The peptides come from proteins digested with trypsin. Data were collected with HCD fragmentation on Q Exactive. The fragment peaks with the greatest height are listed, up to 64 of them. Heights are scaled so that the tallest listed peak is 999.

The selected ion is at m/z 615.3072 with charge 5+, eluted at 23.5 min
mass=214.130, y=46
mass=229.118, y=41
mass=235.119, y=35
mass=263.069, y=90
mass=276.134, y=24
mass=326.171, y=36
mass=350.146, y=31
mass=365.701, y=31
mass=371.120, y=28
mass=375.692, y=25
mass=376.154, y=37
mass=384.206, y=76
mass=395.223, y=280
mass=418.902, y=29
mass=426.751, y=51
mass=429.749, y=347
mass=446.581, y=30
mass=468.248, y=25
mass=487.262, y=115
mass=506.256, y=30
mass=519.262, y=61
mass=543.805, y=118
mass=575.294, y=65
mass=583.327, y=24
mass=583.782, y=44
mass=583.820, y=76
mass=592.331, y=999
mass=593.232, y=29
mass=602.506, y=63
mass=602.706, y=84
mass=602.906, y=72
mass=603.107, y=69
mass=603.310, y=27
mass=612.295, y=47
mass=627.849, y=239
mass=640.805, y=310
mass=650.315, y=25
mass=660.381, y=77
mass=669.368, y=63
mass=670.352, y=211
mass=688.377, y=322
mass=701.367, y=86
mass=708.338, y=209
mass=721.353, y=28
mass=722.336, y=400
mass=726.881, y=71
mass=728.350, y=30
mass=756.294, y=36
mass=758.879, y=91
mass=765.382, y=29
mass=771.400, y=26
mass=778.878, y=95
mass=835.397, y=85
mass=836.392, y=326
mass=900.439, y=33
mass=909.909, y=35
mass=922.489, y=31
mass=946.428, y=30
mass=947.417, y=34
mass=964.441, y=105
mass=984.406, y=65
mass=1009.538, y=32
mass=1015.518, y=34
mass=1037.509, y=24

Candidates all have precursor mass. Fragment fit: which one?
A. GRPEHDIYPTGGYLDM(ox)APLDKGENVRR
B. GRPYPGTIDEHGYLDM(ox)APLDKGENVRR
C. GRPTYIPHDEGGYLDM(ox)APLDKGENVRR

Answer C: GRPTYIPHDEGGYLDM(ox)APLDKGENVRR. The counts of b and y ions that match are 19 for A, 18 for B and 24 for C.

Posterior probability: 99%
Labelled peaks: y6 2+ (365.701), y7 2+ (429.749), y8 2+ (487.262), y9 2+ (543.805), y10 2+ (592.331), y10 3+ (395.223), y11 2+ (627.849), y11 3+ (418.902), y12 2+ (701.367), y13 2+ (758.879), y13 3+ (506.256), b2 (214.130), b5 (575.294), b6 (688.377), b8 (922.489), b9 (1037.509), b9 2+ (519.262), b10 2+ (583.782), b11 2+ (612.295), b12 2+ (640.805), b13 2+ (722.336), b14 2+ (778.878), b15 2+ (836.392), b16 2+ (909.909), y10-H2O 2+ (583.327), y10-NH3 2+ (583.820), y12-CH4SO 2+ (669.368), y13-CH4SO 2+ (726.881), a6 (660.381), prec-CH4SO 5+ (602.506), int. LD (229.118), int. PH (235.119), int. DM(ox) (263.069), int. PLD (326.171), int. PHD (350.146), int. LDM(ox) (376.154), int. PHDEGG (593.232), prec-CH4SO 5+ isotope (602.706), prec-CH4SO 5+ 2nd isotope (602.906), prec-CH4SO 5+ 3rd isotope (603.107)